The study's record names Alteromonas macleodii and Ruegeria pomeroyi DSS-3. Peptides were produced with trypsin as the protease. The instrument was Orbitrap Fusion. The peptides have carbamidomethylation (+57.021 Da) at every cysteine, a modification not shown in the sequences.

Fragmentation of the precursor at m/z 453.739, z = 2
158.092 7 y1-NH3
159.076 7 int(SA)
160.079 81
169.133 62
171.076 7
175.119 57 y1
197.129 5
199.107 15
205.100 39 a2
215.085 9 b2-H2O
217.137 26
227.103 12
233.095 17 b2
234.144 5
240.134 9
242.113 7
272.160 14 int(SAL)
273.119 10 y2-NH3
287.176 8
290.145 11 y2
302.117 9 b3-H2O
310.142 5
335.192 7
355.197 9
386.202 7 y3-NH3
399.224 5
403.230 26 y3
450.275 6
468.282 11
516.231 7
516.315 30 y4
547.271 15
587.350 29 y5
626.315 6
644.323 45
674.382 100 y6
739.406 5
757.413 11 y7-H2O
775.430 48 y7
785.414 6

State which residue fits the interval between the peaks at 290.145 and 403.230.
Gap: 113.085 | Match: leucine or isoleucine (L/I) | Residue mass: 113.084

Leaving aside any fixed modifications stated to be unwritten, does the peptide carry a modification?
No, nothing to report.

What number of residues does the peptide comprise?
The peptide has 8 residues.

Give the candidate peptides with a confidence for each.
1. MTSALIDR | 0.99

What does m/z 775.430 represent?
mz=775.430; ion=y7; description=the last 7 residues (TSALIDR), charge 1+